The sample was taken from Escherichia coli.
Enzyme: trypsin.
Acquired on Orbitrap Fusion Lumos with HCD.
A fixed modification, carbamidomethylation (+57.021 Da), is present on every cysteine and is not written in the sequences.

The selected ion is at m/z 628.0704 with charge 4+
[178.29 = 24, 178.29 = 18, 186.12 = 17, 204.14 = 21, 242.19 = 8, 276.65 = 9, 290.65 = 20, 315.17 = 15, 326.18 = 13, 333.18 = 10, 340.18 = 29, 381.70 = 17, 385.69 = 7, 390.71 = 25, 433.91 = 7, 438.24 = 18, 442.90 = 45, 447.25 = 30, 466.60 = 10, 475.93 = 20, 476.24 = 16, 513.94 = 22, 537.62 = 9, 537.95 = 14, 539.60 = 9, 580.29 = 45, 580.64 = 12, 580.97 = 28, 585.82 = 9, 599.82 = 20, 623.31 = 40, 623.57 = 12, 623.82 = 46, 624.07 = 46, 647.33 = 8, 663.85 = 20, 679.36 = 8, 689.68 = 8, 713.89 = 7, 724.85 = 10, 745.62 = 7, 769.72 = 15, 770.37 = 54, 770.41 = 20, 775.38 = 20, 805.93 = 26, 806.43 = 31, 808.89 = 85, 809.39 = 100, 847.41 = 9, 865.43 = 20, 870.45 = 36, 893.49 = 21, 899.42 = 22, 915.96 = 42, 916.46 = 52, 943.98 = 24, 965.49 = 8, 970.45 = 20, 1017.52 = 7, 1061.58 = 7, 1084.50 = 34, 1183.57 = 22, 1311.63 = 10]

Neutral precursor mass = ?
(m/z − 1.00728) × 4 = 2508.252 Da.

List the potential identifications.
1. GKEQHVTIPAHQVNAEFFE[Methyl]EGK (85%)
2. GKEQHVTIPAHQVNAEFFEE[Methyl]GK (5%)

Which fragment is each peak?
809.39 (y14²⁺ M+1), 808.89 (y14²⁺), 770.37 (y6), 916.46 (y16²⁺ M+1), 624.07 (parent-NH3⁴⁺ M+1), 623.82 (parent-NH3⁴⁺), 580.29 (b5), 442.90 (b12³⁺), 915.96 (y16²⁺), 623.31 (y5), 870.45 (b16²⁺), 1084.50 (y9), 806.43 (b15²⁺ M+1), 447.25 (b8²⁺), 340.18 (b6²⁺), 805.93 (b15²⁺), 390.71 (b7²⁺), 943.98 (b17²⁺), 1183.57 (y10), 899.42 (y7), 513.94 (b14³⁺), 204.14 (y2), 893.49 (b8), 865.43 (y15²⁺), 663.85 (b12²⁺), 770.41 (b14²⁺), 970.45 (y8), 775.38 (y20³⁺), 599.82 (b11²⁺), 475.93 (b13³⁺), 290.65 (b5²⁺), 438.24 (b8-H2O²⁺), 381.70 (b7-H2O²⁺), 186.12 (b2), 476.24 (y4), 315.17 (b3), 537.95 (b15³⁺ M+1), 623.57 (parent-H2O⁴⁺), 580.64 (b16³⁺), 724.85 (y12²⁺), 1311.63 (y11), 333.18 (y3), 537.62 (b15³⁺), 539.60 (y14³⁺), 647.33 (int PAHQVN), 679.36 (b6), 965.49 (y17²⁺), 689.68 (y18³⁺), 385.69 (y6²⁺), 1017.52 (b18²⁺), 1061.58 (b10)

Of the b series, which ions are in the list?
b2, b3, b5, b6, b7, b8, b10, b11, b12, b13, b14, b15, b16, b17 and b18.